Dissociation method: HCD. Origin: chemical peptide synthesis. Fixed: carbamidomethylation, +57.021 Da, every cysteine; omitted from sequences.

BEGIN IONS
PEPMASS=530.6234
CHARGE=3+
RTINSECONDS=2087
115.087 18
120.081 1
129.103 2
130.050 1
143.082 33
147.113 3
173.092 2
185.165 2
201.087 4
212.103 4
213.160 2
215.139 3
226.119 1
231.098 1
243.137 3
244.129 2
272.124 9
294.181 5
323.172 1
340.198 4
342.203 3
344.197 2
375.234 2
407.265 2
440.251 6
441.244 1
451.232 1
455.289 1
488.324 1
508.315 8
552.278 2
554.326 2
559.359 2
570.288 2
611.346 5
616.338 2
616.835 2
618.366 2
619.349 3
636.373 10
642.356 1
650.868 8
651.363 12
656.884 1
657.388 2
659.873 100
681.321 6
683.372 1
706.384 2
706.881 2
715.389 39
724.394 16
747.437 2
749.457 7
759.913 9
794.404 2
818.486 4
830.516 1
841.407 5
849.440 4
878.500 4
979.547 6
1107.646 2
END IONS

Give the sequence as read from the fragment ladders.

Neutral mass 1588.848 Da (precursor m/z 530.6234, 3+).

Reading the y ions from the C-terminus, with water plus a proton (19.018) as the start:
y1 147.113: +128.095 = K
y2 294.181: +147.068 = F
y3 407.265: +113.084 = L/I
y4 508.315: +101.050 = T
y5 636.373: +128.058 = Q
y6 749.457: +113.084 = L/I
y7 878.500: +129.043 = E
y8 979.547: +101.047 = T
y9 1107.646: +128.099 = K
How far from the last y ion to MH+? 482.21 = an unread stretch

The b-ion series, read from the N-terminus, with a start of 1.007 (one proton):
b2 143.082: +142.075 = possibly A + A
b3 272.124: +129.042 = E
b(n) 841.407: +569.283 = an unread stretch

Joining the ladders at b 272.124 and y 1107.646: 211.09 = a gap consistent with N + P

Partial sequence: <gap 142.075>E<gap 211.09>KTELQTLFK. L = Leu or Ile.

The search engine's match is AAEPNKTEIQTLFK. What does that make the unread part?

AA accounts for the 142.075 gap (calc. 142.074).
PN accounts for the 211.09 gap (calc. 211.096).
Whole peptide: calculated 1588.846 Da, measured 1588.848.

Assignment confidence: high
Interpreted peaks: {"115.087": "a2", "120.081": "Imm-F", "129.103": "y1-H2O", "143.082": "b2", "147.113": "y1", "173.092": "AE-CO internal", "201.087": "AE internal", "212.103": "PN internal", "215.139": "TL internal", "231.098": "TE internal", "244.129": "a3", "272.124": "b3", "294.181": "y2", "340.198": "PNK internal", "375.234": "y6++", "407.265": "y3", "440.251": "y11+++", "441.244": "PNKT internal", "508.315": "y4", "554.326": "y9++", "570.288": "PNKTE internal", "611.346": "y10++", "618.366": "y5-H2O", "619.349": "y5-NH3", "636.373": "y5", "650.868": "y11-H2O++", "651.363": "y11-NH3++", "659.873": "y11++", "683.372": "PNKTEI internal", "715.389": "y12-H2O++", "724.394": "y12++", "749.457": "y6", "759.913": "y13++", "841.407": "b8", "878.500": "y7", "979.547": "y8", "1107.646": "y9"}